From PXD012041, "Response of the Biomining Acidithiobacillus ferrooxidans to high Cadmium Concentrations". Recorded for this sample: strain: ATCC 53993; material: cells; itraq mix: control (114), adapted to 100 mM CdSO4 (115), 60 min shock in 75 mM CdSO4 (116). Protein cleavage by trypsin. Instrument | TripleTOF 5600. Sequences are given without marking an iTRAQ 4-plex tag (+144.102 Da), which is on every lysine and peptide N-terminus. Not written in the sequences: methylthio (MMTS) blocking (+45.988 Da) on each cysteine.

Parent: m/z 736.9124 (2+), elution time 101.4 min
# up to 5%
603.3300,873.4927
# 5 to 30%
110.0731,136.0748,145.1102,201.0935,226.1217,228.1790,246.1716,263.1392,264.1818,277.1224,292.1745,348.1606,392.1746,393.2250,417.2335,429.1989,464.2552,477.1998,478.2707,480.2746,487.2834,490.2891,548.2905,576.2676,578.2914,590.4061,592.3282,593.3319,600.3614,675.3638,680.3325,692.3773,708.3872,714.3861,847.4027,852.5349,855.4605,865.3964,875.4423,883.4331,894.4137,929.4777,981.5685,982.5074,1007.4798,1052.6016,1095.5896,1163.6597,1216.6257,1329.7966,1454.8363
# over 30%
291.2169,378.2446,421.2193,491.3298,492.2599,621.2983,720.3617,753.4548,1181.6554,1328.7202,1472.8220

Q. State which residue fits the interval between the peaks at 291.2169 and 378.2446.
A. The gap equals 87.0277 and corresponds to serine (S), which has a residue mass of 87.0320.

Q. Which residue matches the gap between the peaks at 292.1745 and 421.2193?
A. The two peaks differ by 129.0448; this matches glutamate (E), residue mass 129.0426.

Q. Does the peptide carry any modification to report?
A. No modifications to list.

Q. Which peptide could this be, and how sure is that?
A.
1. FEAEVYVLSK: 99%

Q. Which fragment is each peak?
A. immonium Y = 136.0748 | cleaved tag = 145.1102 | internal VY = 263.1392 | a(1) = 264.1818 | y(1) = 291.2169 | b(1) = 292.1745 | y(2) = 378.2446 | a(2) = 393.2250 | b(2) = 421.2193 | internal EAEV = 429.1989 | a(3) = 464.2552 | y(3) = 491.3298 | b(3) = 492.2599 | y(4) = 590.4061 | b(4) = 621.2983 | b(5) = 720.3617 | y(5) = 753.4548 | y(6) = 852.5349 | b(6) = 883.4331 | y(7) = 981.5685 | b(7) = 982.5074 | y(8) = 1052.6016 | b(8) = 1095.5896 | y(9)-H2O = 1163.6597 | y(9) = 1181.6554 | precursor = 1472.8220

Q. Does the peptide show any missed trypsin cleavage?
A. Count: 0.